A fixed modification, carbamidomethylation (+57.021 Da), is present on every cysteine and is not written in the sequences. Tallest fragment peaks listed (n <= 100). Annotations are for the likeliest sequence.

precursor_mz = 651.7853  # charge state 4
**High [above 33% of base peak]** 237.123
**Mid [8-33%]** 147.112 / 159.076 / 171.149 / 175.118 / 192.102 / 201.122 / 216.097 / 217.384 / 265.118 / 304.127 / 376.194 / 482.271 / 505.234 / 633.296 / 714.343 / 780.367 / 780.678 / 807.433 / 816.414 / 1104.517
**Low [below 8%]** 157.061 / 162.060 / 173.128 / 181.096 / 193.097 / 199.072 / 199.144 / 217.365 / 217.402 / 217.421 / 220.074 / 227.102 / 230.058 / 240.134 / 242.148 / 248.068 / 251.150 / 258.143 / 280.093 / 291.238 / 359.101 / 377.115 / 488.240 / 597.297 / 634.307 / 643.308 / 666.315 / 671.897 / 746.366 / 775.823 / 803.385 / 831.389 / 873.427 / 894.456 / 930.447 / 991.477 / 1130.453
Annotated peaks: 175.118 = y1+ +R; 376.194 = y3+ +SN; 505.234 = y4+ +E; 633.296 = y5+ +Q; 780.367 = y6+ +F; 780.678 = y19+++; 265.118 = b2+ +TY; 237.123 = a2+; 359.101 = int(CSE-H2O); 377.115 = int(CSE)
Candidate peptides:
- TYCSEPEKVEKDNEDFQESNR: good, 90%
Mods: only the fixed ones | Formula: C107H162N30O44S | Monoisotopic mass: 2603.1082 Da | Mass error: +1.5 ppm | Bond coverage: 6 of 20 | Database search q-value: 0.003 | From protein: ferroxidase (CP, A0A3Q1NJB1) | Residues: 238-258 | Neutral mass: 2603.112 Da

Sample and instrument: Biological source: Bos taurus. Recorded for this sample: material: anterior pituitary; time: 21 weeks of age. Digestion: trypsin. For these measurements the instrument was Q Exactive HF and fragmentation was done by HCD.